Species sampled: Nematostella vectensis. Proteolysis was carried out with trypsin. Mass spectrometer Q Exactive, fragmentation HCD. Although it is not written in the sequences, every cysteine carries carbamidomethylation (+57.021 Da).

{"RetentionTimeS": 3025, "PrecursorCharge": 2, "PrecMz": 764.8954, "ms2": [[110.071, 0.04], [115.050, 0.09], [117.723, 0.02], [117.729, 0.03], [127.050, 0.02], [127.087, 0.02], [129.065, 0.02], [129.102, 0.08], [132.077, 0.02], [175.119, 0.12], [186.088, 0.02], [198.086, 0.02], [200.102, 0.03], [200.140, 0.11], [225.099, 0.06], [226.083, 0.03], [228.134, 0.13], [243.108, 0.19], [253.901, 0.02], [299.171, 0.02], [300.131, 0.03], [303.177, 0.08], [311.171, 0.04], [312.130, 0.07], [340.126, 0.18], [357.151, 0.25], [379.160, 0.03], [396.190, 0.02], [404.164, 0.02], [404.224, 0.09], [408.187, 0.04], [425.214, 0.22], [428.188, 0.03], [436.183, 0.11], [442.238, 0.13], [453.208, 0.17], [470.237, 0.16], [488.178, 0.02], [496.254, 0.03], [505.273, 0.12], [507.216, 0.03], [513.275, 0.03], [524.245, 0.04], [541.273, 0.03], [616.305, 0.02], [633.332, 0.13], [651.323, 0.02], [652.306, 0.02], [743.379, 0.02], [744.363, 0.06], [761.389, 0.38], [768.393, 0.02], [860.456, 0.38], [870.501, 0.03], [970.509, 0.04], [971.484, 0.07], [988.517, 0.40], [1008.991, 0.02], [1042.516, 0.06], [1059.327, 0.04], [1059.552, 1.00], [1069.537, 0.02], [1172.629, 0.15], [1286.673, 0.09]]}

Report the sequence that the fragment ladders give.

For precursor m/z 764.8954 and charge 2+: neutral mass 1527.776 Da.

y series (read from the C-terminus; start 19.018, water plus a proton):
y1 175.119: +156.101 = R
y? 303.177: +128.058 = a gap consistent with Q, or A + G
y? 404.224: +101.047 = T
y? 505.273: +101.049 = T
y? 633.332: +128.059 = Q
y? 761.389: +128.057 = Q
y? 860.456: +99.067 = V
y? 988.517: +128.061 = Q
y? 1059.552: +71.035 = A
y? 1172.629: +113.077 = L/I
y? 1286.673: +114.044 = N
Last y ion to whole peptide (MH+): 242.11 = a gap consistent with E + L/I, or N + Q

b ladder as read from the N-terminus, with a proton (1.007) as the base:
b? 115.050: +114.043 = possibly N, or G + G
b? 243.108: +128.058 = Q
b? 357.151: +114.043 = N
b? 470.237: +113.086 = L/I
b? 541.273: +71.036 = A
b? 768.393: +227.120 = a gap consistent with A + R, or L/I + N, or Q + V

Together the steps give (114.043 Da)QNLAQVQQTT(128.058 Da)R, with each open stretch written as its mass. Read L as L or I.

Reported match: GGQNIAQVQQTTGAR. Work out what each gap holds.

GG weighs 114.043, for the gap of 114.043.
GA weighs 128.059, for the gap of 128.058.
The peptide's calculated mass is 1527.775 Da.

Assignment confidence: confident
Assignments: 115.050 b(2)+, 129.065 GA internal, 175.119 y(1)+, 186.088 GQ internal, 200.102 AQ internal, 200.140 NI-CO internal, 225.099 b(3)-H2O+, 226.083 b(3)-NH3+, 228.134 NI internal, 243.108 b(3)+, 299.171 NIA internal, 300.131 GQN internal, 303.177 y(3)+, 340.126 b(4)-NH3+, 357.151 b(4)+, 404.224 y(4)+, 442.238 a(5)+, 453.208 b(5)-NH3+, 470.237 b(5)+, 505.273 y(5)+, 513.275 a(6)+, 524.245 b(6)-NH3+, 541.273 b(6)+, 616.305 y(6)-NH3+, 633.332 y(6)+, 651.323 b(7)-H2O+, 652.306 b(7)-NH3+, 743.379 y(7)-H2O+, 744.363 y(7)-NH3+, 761.389 y(7)+, 768.393 b(8)+, 860.456 y(8)+, 970.509 y(9)-H2O+, 971.484 y(9)-NH3+, 988.517 y(9)+, 1042.516 y(10)-NH3+, 1059.552 y(10)+, 1172.629 y(11)+, 1286.673 y(12)+